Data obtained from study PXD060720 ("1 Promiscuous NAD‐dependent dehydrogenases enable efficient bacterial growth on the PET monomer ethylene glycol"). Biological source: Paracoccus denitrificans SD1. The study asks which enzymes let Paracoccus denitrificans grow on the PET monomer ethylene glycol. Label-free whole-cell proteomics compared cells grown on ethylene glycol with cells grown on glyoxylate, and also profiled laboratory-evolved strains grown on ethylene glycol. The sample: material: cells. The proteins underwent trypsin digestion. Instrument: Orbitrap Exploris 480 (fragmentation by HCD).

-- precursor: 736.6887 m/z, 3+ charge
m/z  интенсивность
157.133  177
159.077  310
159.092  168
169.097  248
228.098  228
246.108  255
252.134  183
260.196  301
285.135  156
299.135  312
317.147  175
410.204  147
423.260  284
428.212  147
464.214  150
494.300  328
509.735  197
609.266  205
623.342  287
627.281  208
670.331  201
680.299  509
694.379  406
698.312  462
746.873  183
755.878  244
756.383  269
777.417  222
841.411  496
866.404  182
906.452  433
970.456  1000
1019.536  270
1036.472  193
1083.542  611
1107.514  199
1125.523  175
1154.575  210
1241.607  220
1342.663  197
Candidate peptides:
* TGSAFYAPATSAIEM[Oxidation]AEAYLK (secure, 99%)
Chemical formula: C99H150N22O33S
Calculated monoisotopic mass: 2207.0456 Da
Precursor mass error: -0.6 ppm
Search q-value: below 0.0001
Order taken from the database: T1-G2, P8-A9, L20-K21
Labelled peaks:
  260.20 y2
  423.26 y3
  494.30 y4
  623.34 y5
  694.38 y6
  841.41 y7
  970.46 y8
  1083.54 y9
  1154.58 y10
  1241.61 y11
  1342.66 y12
  755.88 y14^2+
  159.08 b2
  246.11 b3
  317.15 b4
  464.21 b5
  627.28 b6
  698.31 b7
  866.40 b9
  1125.52 b12
  777.42 y7-64
  906.45 y8-64
  1019.54 y9-64
  746.87 y14-18^2+
  228.10 b3-18
  299.14 b4-18
  609.27 b6-18
  680.30 b7-18
  1036.47 b11-18
  1107.51 b12-18
  169.10 internal AP
  428.21 internal PATSA
  756.38 y14^2+ isotope